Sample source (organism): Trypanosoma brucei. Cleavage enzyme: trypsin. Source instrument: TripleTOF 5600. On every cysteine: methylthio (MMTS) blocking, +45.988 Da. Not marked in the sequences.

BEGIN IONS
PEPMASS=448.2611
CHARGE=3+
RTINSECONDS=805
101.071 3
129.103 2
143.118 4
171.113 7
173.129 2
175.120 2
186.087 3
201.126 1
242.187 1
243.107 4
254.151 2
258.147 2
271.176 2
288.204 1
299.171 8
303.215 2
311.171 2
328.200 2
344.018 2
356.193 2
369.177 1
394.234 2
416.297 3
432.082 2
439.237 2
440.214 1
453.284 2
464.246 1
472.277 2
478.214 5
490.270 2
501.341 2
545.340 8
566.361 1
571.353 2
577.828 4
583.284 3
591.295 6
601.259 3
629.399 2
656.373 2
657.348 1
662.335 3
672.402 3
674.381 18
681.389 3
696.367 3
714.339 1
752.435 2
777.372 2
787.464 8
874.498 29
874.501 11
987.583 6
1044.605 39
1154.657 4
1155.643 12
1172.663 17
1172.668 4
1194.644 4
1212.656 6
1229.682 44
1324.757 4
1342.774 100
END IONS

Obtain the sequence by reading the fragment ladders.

Precursor m/z = 448.2611, charge = 3+, neutral mass = 1341.761 Da.

y-ion series, C-terminus onward, starting at 19.018 (water plus a proton):
y1 175.120: +156.102 = R
y2 303.215: +128.095 = K
y3 416.297: +113.082 = L/I
y4 545.340: +129.043 = E
y5 674.381: +129.041 = E
y6 787.464: +113.083 = L/I
y7 874.498: +87.034 = S
y8 987.583: +113.085 = L/I
y9 1044.605: +57.022 = G
y10 1172.663: +128.058 = Q
y11 1229.682: +57.019 = G
The gap from the last y ion to the whole peptide (MH+) is 113.09, which corresponds to L/I

The b-ion series, read from the N-terminus, with a start of 1.007 (one proton):
b2 171.113: +170.106 = a mass that would fit A + V, or G + L/I
b3 299.171: +128.058 = Q
b4 356.193: +57.022 = G

The matched peptide reads LGQGISLEEIKR and has a calculated mass of 1341.762 Da. Note that the steps do not separate L from I.

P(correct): 0.99
Peak labels:
101.071,Imm-Q
143.118,a2
171.113,b2
175.120,y1
186.087,int. GQ
242.187,int. IK
243.107,int. GQG
258.147,int. GIS
271.176,a3
299.171,b3
303.215,y2
328.200,a4
356.193,b4
394.234,y6++
416.297,y3
545.340,y4
577.828,y10-H2O++
656.373,y5-H2O
674.381,y5
787.464,y6
874.498,y7
987.583,y8
1044.605,y9
1154.657,y10-H2O
1155.643,y10-NH3
1172.663,y10
1212.656,y11-NH3
1229.682,y11
1342.774,parent